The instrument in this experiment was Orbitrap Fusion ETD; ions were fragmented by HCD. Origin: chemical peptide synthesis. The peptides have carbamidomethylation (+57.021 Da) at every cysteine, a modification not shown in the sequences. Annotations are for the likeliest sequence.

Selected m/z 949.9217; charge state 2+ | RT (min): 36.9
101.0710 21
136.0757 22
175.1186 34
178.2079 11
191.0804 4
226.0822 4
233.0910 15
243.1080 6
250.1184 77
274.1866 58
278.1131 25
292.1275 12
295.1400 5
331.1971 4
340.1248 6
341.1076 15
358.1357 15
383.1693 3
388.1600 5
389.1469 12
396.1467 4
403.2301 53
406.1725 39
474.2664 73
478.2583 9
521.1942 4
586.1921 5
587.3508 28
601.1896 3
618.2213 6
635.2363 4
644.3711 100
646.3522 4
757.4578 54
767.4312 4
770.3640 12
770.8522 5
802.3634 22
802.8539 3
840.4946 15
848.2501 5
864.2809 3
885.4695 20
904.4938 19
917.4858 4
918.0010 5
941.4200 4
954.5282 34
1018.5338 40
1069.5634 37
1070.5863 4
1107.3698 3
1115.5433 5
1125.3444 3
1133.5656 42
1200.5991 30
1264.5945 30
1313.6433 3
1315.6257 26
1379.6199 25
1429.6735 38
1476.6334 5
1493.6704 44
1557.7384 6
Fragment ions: y(6) (644.3711); a(2) (250.1184); y(4) (474.2664); y(2) (274.1866); y(7) (757.4578); y(3) (403.2301); y(13) (1493.6704); y(10) (1133.5656); y(9) (1018.5338); b(3) (406.1725); y(13)-CH4SO (1429.6735); y(10)-CH4SO (1069.5634); y(1) (175.1186); y(9)-CH4SO (954.5282); y(11) (1264.5945); y(11)-CH4SO (1200.5991); y(5) (587.3508); y(12)-CH4SO (1315.6257); b(2) (278.1131); y(12) (1379.6199); Imm-Y (136.0757); y(14)-H2O++ (802.3634); Imm-Q (101.0710); y(8) (904.4938); int(QND) (358.1357); y(8)-CH4SO (840.4946); b(3)-NH3 (389.1469); int(YQ) (292.1275); int(QN) (243.1080); b(5)-NH3 (618.2213); y(14)-CH4SO (1557.7384); y(13)-NH3 (1476.6334); b(3)-H2O (388.1600); y(10)-H2O (1115.5433); b(5) (635.2363); int(YQND) (521.1942); y(14)-NH3++ (802.8539); b(7)-NH3 (864.2809)
Peptide candidates:
1. NYQNDMDNM[Oxidation]LGLAEVR (99%)
Modified residues: oxidation on M9
Formula: C77H123N23O29S2
Calculated monoisotopic mass: 1897.8298 Da
Precursor error: -0.5 ppm
Explained intensity: 87%
Bonds covered: 14 of 15
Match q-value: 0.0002